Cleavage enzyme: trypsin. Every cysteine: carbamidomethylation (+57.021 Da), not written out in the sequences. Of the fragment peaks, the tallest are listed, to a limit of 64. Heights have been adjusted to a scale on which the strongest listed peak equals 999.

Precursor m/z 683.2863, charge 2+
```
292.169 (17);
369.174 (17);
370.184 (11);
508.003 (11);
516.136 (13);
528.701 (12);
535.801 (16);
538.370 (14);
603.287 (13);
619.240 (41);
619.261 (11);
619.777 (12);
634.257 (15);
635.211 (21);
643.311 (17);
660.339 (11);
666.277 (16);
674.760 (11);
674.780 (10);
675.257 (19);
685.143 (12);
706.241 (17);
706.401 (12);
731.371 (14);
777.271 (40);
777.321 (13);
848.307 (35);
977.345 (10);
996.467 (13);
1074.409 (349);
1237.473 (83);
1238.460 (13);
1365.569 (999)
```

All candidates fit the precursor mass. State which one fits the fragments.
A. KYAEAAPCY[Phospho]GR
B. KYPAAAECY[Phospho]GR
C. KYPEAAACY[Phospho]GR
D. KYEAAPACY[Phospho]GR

Chosen: C (KYPEAAACY[Phospho]GR).

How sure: 0.99
Labelled peaks: 635.211 = y4 | 706.241 = y5 | 777.271 = y6 | 848.307 = y7 | 977.345 = y8 | 1074.409 = y9 | 1237.473 = y10 | 619.240 = y10^2+ | 292.169 = b2 | 660.339 = b6 | 731.371 = b7 | 528.701 = y9-H2O^2+ | 643.311 = b6-NH3 | 674.780 = precursor-NH3^2+ | 1365.569 = precursor